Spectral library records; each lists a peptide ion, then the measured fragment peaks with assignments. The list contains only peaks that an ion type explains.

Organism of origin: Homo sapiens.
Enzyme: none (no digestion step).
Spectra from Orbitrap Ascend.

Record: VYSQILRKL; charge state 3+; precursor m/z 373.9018
136.076 100 Y immonium
216.098 20 int(SQ)
235.144 21 a2
377.255 8 y6-NH3²⁺
398.289 7 y3-H2O
416.298 14 y3
511.372 6 y4-H2O
529.383 46 y4
642.466 83 y5
753.501 12 y6-NH3
770.524 33 y6
839.549 4 y7-H2O
840.530 4 y7-NH3
857.558 69 y7
1002.610 13 y8-H2O
1020.621 22 y8
Estimated confidence: secure, 99%

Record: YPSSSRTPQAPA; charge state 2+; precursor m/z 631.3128
136.076 13 Y immonium
185.093 2 int(PS)
187.108 66 y2
226.119 2 int(PQ)
233.129 10 a2
258.145 8 y3
261.124 5 b2
297.156 2 int(PQA)
483.256 3 y5
678.320 3 b6
779.370 5 b7
827.437 6 y8
914.469 14 y9
976.489 5 a9
983.485 2 y10-H2O
1001.503 47 y10
1004.483 33 b9
1047.524 37 a10
1057.502 5 b10-H2O
1058.492 3 b10-NH3
1075.518 100 b10
1098.553 45 y11
1261.621 79 prec
Estimated confidence: secure, 99%